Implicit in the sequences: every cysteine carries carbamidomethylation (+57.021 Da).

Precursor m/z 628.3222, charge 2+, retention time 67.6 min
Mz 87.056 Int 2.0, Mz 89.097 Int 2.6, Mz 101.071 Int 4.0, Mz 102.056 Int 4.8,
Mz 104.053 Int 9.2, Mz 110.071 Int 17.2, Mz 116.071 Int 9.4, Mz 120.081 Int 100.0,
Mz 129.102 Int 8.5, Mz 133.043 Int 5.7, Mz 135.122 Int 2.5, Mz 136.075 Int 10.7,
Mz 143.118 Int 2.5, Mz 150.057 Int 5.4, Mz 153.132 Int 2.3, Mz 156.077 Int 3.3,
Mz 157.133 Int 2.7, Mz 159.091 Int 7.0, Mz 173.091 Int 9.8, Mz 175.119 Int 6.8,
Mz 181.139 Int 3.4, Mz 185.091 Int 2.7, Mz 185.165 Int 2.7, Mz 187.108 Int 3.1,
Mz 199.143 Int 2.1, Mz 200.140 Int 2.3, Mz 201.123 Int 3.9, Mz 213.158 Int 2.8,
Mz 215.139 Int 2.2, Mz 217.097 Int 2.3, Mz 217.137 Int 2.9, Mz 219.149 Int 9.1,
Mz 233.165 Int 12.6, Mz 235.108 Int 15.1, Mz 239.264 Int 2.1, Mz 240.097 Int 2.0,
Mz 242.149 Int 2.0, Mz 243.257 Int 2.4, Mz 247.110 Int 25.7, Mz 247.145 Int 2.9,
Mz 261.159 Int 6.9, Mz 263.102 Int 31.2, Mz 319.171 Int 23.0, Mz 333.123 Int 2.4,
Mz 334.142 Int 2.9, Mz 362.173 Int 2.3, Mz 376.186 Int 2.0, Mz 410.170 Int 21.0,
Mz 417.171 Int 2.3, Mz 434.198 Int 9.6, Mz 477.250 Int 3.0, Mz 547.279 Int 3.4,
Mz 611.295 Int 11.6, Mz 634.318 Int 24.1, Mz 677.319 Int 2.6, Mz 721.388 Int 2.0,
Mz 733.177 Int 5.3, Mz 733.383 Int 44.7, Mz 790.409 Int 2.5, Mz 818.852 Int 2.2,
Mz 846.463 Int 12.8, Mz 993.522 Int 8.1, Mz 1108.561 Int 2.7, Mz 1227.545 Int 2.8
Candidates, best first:
* FDFIVSIN(+0.98)GSR - very strong
Modifications: deamidation on N8; Calculated mass: 1254.6245 Da; Precursor mass error: +4.3 ppm; Share of listed intensity explained: 61%; Backbone bonds with an ion: 9 of 10; Protein's organism: Homo sapiens; Residues the ladder does not order: G9-S10
Ions assigned: 175.119 is y1; 319.171 is y3; 434.198 is y4; 547.279 is y5; 634.318 is y6; 733.383 is y7; 846.463 is y8; 993.522 is y9; 1108.561 is y10; 263.102 is b2; 410.170 is b3; 417.171 is y4-NH3; 235.108 is a2; 185.165 is int. IV-CO; 187.108 is int. VS; 201.123 is int. SI; 213.158 is int. IV; 233.165 is int. FI-CO; 261.159 is int. FI; 376.186 is int. DFI; 120.081 is immonium F

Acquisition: Sample from Homo sapiens. Sample details: strain: HCA2-hTert; material: primary fibroblasts; genotype: ATG7 knockout; treatment: heavy SILAC labeling (13C6 Arg, 13C6 Lys); time: 6 days of labeling; medium: SILAC MEM with 15% dialyzed FBS; setting: confluent quiescent culture. These are HCD spectra.